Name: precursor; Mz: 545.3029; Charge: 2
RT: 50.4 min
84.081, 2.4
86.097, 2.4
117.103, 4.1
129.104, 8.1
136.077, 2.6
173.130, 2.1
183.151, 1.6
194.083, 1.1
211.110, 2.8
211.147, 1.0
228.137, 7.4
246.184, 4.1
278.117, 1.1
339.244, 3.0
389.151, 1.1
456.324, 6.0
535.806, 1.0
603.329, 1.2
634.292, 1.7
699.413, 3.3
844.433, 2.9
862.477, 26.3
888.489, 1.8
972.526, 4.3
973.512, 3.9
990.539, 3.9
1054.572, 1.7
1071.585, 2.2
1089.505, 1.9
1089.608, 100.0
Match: VQYNEPLKV, probability 99%
Mods: none
Molecular formula: C50H80N12O15
Calculated mass: 1088.5866 Da
Mass error: +4.3 ppm
Intensity explained: 85%
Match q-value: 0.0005
Source protein: Protein RRP5 homolog (PDCD11, Q14690)
Observed mass: 1088.591 Da
Residues the ladder does not order: N4-E5, P6-L7
Peaks accounted for: 84.081 immonium K-NH3, 86.097 immonium L/I, 136.077 immonium Y, 211.110 b2-NH3, 228.137 b2, 246.184 y2, 339.244 int(PLK), 456.324 y4, 634.292 b5, 699.413 y6, 844.433 b7, 862.477 y7, 972.526 b8, 973.512 y8-NH3, 990.539 y8, 1089.608 p

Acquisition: Origin (species): Homo sapiens. Sample details: run type: fraction series; strain: SK-N-MC expressing HLA-A*02:01; material: cells; health: Ewing sarcoma; treatment: untreated; extract: HLA class I peptides (bb7.2 immunoprecipitation); fraction: 8. No enzymatic digestion preceded the measurement of these peptides. The instrument was Orbitrap Fusion.